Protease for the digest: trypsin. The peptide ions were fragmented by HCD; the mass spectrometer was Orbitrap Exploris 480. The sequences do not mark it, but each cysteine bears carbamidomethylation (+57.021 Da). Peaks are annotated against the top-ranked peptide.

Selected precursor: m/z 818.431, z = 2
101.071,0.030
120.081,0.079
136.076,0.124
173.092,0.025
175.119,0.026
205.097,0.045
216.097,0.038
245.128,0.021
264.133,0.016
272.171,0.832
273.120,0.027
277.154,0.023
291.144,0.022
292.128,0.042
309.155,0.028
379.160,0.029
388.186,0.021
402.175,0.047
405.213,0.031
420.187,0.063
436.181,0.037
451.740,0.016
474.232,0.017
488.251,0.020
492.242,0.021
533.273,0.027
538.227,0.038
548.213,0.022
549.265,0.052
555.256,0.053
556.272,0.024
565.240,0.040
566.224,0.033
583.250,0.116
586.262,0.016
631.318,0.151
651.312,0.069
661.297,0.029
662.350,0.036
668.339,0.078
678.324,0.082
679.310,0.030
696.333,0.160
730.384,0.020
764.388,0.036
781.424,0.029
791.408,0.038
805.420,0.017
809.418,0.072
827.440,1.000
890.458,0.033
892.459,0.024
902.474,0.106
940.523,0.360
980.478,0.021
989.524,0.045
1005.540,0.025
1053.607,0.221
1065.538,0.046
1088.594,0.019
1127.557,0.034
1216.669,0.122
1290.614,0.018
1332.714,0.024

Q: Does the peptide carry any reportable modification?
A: No, none.

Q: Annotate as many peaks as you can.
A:
101.071  immonium Q
120.081  immonium F
136.076  immonium Y
175.119  y1
205.097  b2
216.097  internal-SQ
245.128  internal-PF
264.133  a3
272.171  y2
273.120  internal-GSQ
277.154  internal-YI
292.128  b3
379.160  internal-SQY
402.175  b4-H2O
405.213  internal-QYI
420.187  b4
436.181  internal-GSQY
492.242  internal-SQYI
555.256  a5
556.272  internal-PVPFD
565.240  b5-H2O
566.224  b5-NH3
583.250  b5
631.318  y5
668.339  a6
678.324  b6-H2O
679.310  b6-NH3
696.333  b6
730.384  y6
781.424  a7
791.408  b7-H2O
809.418  b7
827.440  y7
940.523  y8
1005.540  b9
1053.607  y9
1216.669  y10

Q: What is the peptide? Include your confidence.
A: FGSQYIIPVPFDPR - 99%
Further peaks fit a co-eluting peptide: TAEPFVVEVLSEASR/2 at m/z 817.42, with b2 173.092, y5 549.265, y6 662.350, y8 890.458, y9 989.524, y10 1088.594, y12 1332.714